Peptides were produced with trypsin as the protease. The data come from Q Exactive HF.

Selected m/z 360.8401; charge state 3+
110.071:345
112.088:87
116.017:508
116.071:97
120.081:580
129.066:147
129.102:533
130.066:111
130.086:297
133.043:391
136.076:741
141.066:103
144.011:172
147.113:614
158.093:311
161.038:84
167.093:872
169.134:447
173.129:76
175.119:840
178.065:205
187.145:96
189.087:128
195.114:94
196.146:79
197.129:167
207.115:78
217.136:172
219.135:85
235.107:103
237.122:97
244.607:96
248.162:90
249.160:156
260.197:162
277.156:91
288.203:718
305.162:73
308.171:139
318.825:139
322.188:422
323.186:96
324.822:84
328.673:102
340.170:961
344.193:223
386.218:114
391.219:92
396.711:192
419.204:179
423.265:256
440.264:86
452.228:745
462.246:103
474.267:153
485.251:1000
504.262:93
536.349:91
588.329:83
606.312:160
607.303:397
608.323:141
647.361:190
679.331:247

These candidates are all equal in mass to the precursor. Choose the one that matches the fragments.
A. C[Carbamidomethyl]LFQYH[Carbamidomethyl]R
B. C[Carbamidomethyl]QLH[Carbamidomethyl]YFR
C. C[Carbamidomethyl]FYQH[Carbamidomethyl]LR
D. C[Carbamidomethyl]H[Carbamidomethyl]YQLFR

B (C[Carbamidomethyl]QLH[Carbamidomethyl]YFR). Count the b and y ions that match: 1 for A, 6 for B, 2 for C and 3 for D.

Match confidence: 0.90
Interpreted peaks:
- 110.07: imm H
- 112.09: imm R-NH3
- 120.08: imm F
- 133.04: a1
- 136.08: imm Y
- 158.09: y1-NH3
- 175.12: y1
- 305.16: y2-NH3
- 308.17: internal LH[Carbamidomethyl]
- 322.19: y2
- 340.17: y4++
- 396.71: y5++
- 452.23: y6-NH3++
- 485.25: y3
- 679.33: y4